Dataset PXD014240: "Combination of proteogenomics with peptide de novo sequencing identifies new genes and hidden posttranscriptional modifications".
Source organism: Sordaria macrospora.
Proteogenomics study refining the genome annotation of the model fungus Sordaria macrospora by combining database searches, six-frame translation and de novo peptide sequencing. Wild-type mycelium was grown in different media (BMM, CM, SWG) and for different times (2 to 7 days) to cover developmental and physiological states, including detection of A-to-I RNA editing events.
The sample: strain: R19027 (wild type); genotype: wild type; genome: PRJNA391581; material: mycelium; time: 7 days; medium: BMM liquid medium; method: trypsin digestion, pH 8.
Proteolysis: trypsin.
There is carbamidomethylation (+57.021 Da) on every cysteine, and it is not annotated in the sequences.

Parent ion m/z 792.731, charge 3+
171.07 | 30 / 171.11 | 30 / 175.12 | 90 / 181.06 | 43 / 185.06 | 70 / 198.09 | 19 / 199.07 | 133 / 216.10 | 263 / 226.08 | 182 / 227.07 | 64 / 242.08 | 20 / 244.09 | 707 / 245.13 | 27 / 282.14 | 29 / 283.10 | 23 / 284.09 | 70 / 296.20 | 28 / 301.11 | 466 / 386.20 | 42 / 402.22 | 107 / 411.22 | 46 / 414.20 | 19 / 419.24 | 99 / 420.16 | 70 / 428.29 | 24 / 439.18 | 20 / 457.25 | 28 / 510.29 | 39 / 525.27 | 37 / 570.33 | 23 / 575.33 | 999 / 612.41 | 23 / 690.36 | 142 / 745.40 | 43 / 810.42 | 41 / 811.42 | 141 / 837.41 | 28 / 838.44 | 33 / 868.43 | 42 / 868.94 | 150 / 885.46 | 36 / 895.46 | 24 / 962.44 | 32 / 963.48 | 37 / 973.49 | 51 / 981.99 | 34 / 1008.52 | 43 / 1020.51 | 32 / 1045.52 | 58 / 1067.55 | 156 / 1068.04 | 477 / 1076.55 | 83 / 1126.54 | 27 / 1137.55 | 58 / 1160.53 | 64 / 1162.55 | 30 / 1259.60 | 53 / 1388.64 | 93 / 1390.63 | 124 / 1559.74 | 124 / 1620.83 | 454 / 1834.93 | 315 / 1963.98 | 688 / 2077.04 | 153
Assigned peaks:
- internal-GI, 171.11
- y1, 175.12
- a2, 216.10
- b2-H2O, 226.08
- b2-NH3, 227.07
- b2, 244.09
- b3-H2O, 283.10
- b3-NH3, 284.09
- b3, 301.11
- a4, 386.20
- y3-NH3, 402.22
- b4, 414.20
- y3, 419.24
- y5, 575.33
- y6, 690.36
- y14++, 810.42
- y17++, 981.99
Proposed sequence: NEGIEVDMPLRDLGFN(+0.98)GVPFR
Confidence in the match: 0.90
PTMs: deamidation on N16; Backbone bonds with an ion: 8 of 20; Protein match: FACT complex subunit (SMACR_03231, A0A8S8ZZT4); Taxon: Sordaria macrospora; Order not fixed by the main ion series: N1-E2, E5-D7, M8-F15, G17-V18, P19-F20